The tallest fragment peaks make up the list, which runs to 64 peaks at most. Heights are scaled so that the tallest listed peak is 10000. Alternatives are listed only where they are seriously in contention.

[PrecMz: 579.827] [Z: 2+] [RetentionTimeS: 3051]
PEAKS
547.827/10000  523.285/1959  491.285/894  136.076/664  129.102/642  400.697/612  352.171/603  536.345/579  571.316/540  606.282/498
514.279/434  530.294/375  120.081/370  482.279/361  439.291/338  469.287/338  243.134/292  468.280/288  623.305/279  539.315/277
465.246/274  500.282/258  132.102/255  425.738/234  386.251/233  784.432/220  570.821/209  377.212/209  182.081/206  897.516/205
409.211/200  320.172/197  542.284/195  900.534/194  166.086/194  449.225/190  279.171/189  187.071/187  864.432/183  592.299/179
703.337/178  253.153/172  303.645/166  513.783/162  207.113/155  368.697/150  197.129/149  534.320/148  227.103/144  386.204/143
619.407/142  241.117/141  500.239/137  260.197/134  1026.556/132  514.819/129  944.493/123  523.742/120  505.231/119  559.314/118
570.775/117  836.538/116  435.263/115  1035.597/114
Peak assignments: 132.102 y1, 439.291 y4, 536.345 y5, 623.305 b4, 409.211 b6++, 514.279 b8++, 559.314 b4-CH4SO, 606.282 b4-NH3, 303.645 b4-NH3++, 703.337 b5-NH3, 352.171 b5-NH3++, 400.697 b6-NH3++, 449.225 b7-NH3++, 547.827 p-CH4SO++, 570.821 p-H2O++, 571.316 p-NH3++, 136.076 Y immonium
Potential peptides:
1. RRM[Oxidation]YPPPLI, probability 0.98
Elemental formula: C53H87N15O12S; Calculated mass: 1157.6379 Da; Bond coverage: 4 of 8; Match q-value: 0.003; Protein: WW domain binding protein VOPP1 (VOPP1, Q96AW1); Position in protein: 83-91; Organism: Homo sapiens; Observed mass: 1157.639 Da; Residues whose order the peaks leave open: R1-Y4, P7-L8

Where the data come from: Sample from Homo sapiens. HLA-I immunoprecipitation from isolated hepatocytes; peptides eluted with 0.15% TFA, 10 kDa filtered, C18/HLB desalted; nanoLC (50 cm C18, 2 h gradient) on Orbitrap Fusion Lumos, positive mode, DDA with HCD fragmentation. The sample: extract: HLA-I bound peptides (immunoprecipitation). Peptides analyzed as is, no protease digest. Mass spectrometer: Orbitrap Fusion Lumos. Fragmentation method: HCD.